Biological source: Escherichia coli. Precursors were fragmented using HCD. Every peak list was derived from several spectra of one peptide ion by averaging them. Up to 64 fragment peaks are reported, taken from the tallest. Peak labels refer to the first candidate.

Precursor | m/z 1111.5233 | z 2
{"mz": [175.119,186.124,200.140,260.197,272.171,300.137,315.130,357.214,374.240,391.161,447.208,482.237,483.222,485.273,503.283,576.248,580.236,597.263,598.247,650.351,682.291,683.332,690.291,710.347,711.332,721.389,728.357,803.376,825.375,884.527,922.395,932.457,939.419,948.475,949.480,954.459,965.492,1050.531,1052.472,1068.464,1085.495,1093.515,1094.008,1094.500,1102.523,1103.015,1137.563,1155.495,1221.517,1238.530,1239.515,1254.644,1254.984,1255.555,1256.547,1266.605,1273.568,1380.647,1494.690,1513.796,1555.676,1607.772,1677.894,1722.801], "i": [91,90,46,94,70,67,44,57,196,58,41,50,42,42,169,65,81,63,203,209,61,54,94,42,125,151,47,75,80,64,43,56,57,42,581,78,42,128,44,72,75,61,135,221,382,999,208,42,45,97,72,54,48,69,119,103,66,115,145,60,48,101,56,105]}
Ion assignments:
  260.197 y2
  374.240 y3
  503.283 y4
  650.351 y5
  721.389 y6
  949.480 y8
  1050.531 y9
  1137.563 y10
  1266.605 y11
  1380.647 y12
  1494.690 y13
  1607.772 y14
  1722.801 y15
  954.459 y17^2
  315.130 b3
  728.357 b7
  1085.495 b10
  1273.568 b12
  357.214 y3-NH3
  485.273 y4-H2O
  932.457 y8-NH3
  482.237 b5-H2O
  483.222 b5-NH3
  597.263 b6-H2O
  598.247 b6-NH3
  710.347 b7-H2O
  711.332 b7-NH3
  825.375 b8-NH3
  939.419 b9-NH3
  1068.464 b10-NH3
  1155.495 b11-NH3
  1255.555 b12-H2O
  1256.547 b12-NH3
  1555.676 b15-NH3
  1102.523 precursor-H2O^2
  1103.015 precursor-NH3^2
  186.124 int(GK)
  300.137 int(PMA)
  391.161 int(FEN)
  447.208 int(PMAF)
  576.248 int(PMAFE)
  690.291 int(PMAFEN)
Interpretation: QGEGKDLNNESTPMAFENIK (secure)
Theoretical neutral mass: 2221.0321 Da